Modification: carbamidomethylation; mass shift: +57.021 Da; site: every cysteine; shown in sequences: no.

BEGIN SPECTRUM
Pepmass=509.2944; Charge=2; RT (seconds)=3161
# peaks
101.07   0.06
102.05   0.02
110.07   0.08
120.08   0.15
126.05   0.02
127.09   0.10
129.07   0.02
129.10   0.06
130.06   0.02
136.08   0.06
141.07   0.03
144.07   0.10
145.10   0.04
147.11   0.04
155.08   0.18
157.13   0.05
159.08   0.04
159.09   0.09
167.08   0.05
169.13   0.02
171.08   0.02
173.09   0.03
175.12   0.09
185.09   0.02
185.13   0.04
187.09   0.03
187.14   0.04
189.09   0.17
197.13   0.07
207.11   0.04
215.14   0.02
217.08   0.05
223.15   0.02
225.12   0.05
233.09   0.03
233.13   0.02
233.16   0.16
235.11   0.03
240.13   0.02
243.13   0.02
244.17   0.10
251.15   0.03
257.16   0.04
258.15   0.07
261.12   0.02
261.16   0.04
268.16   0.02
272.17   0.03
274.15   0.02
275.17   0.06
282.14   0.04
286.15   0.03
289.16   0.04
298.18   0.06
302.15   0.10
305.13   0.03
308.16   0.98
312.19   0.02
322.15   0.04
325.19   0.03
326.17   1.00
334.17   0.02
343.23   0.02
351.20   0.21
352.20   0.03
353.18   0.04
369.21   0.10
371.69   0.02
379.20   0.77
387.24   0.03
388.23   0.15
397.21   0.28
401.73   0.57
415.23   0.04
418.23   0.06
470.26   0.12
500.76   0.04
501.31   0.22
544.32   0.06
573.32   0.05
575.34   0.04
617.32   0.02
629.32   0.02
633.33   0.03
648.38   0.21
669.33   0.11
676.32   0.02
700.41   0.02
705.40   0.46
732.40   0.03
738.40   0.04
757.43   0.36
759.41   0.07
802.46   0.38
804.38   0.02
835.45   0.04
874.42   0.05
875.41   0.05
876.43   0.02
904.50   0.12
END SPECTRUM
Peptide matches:
#1 IFGGVQQLR	90%
Calculated mass: 1016.5767 Da | Precursor mass error: -2.4 ppm | Matched intensity: 11% | Cleavages seen: 5 of 8 | Source protein: Voltage-dependent calcium channel subunit alpha-2/delta-2 (CACNA2D2, Q9NY47) | Location: 87-95 | Taxon: Homo sapiens | Order not fixed by the main ion series: G4-V5, Q6-L8
Fragment assignments:
| m/z | ion |
|---|---|
| 101.07 | immonium Q |
| 120.08 | immonium F |
| 175.12 | y1+ |
| 233.16 | a2+ |
| 261.16 | b2+ |
| 544.32 | y4+ |
| 700.41 | y6+ |
| 757.43 | y7+ |
| 904.50 | y8+ |
Likely also present: DTPGFIVNR, charge 2, m/z 509.77; its peaks: b2+ 217.08, y2+ 289.16, y3+ 388.23, y4+ 501.31, y5+ 648.38, y6+ 705.40, y7+ 802.46

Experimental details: Source species: Homo sapiens. Sample details: material: retinal pigment epithelium, organelle-enriched fraction; clinical group: early AMD (Minnesota Grading System stage 2). Digestion was done with trypsin. Spectra from Orbitrap Fusion Lumos.